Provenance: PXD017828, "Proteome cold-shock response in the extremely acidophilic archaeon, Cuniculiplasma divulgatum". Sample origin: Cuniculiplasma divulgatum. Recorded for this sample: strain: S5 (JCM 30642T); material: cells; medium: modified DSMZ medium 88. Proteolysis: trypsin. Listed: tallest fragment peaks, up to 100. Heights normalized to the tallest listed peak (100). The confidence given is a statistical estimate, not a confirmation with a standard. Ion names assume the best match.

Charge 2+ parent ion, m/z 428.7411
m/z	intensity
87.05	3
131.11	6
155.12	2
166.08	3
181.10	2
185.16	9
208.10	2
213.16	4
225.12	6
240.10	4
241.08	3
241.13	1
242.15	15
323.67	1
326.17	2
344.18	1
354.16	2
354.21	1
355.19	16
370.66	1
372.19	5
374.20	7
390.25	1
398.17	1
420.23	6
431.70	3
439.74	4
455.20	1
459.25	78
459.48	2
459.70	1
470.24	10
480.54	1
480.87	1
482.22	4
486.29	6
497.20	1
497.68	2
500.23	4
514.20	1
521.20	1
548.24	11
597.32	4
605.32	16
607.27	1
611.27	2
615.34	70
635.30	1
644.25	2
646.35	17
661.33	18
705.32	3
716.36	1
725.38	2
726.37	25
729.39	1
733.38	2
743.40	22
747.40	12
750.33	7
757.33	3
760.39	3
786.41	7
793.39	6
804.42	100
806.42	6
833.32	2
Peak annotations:
- y4+, 486.29
- y5+, 615.34
- y6+, 743.40
- y6++, 372.19
- b2+, 242.15
- y3-H2O+, 355.19
- y5-H2O+, 597.32
- y6-H2O+, 725.38
- y6-NH3+, 726.37
- b2-NH3+, 225.12
- b3-NH3+, 354.16
- precursor-NH3++, 420.23
Call: LQEIEPK - 95%
PTMs: none | Precursor mass error: -3.0 ppm | Bonds covered: 3 of 6 | Protein: NifX family protein (CPM_0276, A0A1N5SP87) | Residues: 91-97 | Protein's organism: Cuniculiplasma divulgatum | Measured neutral mass: 855.468 Da